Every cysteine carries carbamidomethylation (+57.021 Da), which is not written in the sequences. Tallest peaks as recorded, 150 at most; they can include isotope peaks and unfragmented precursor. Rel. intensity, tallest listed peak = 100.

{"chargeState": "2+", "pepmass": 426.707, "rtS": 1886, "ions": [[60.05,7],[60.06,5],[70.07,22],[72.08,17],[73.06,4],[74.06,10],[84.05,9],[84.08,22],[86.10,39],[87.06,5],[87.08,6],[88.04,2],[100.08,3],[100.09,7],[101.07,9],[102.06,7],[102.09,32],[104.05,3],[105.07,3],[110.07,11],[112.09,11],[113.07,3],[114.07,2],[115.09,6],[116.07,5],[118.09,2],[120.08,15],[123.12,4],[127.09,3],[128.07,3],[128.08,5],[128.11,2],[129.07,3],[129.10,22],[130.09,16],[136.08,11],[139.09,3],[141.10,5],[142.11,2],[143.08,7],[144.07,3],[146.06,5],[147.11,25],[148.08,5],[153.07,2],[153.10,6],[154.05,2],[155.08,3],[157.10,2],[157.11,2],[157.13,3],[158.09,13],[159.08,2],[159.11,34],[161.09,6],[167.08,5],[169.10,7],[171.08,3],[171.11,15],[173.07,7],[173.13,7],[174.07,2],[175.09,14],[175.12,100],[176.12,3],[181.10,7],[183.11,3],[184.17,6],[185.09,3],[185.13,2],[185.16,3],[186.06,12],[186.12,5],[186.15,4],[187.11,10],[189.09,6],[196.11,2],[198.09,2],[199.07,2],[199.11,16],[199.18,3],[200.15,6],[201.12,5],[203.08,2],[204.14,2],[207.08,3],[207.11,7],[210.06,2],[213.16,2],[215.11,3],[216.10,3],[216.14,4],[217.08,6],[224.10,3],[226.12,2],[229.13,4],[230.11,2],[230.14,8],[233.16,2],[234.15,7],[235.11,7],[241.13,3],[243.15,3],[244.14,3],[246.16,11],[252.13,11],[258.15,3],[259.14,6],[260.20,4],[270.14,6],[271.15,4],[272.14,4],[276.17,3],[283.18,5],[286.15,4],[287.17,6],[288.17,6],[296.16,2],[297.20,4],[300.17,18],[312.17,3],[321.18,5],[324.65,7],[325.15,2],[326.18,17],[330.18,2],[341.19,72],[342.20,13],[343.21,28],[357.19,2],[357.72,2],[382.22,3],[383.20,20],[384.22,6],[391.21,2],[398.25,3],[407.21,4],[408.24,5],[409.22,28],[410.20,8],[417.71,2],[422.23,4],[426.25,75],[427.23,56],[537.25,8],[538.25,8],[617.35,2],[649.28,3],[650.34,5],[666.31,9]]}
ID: SVQMMTR
Posterior probability: 95%
Formula: C33H61N11O11S2; Theoretical neutral mass: 851.3993 Da; Bond coverage: 5 of 6; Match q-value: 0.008; Protein's organism: Caenorhabditis elegans; Order taken from the database: S1-V2
Annotation: 60.05 a1, 72.08 immonium V, 74.06 immonium T, 84.05 immonium Q-NH3, 101.07 immonium Q, 104.05 immonium M, 112.09 immonium R-NH3, 157.11 y1-H2O, 158.09 y1-NH3, 159.11 a2, 169.10 b2-H2O, 175.12 y1, 176.12 y1 13C, 187.11 b2, 259.14 y2-NH3, 276.17 y2, 287.17 a3, 324.65 y5-H2O^2+, 325.15 y5-H2O^2+ 13C, 407.21 y3, 417.71 p-H2O^2+, 538.25 y4, 649.28 y5-NH3, 666.31 y5

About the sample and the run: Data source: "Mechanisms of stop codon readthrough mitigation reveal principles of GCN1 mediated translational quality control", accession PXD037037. The study covers Caenorhabditis elegans and Homo sapiens. Proteolysis: trypsin. Acquisition details: instrument Q Exactive HF, fragmentation HCD.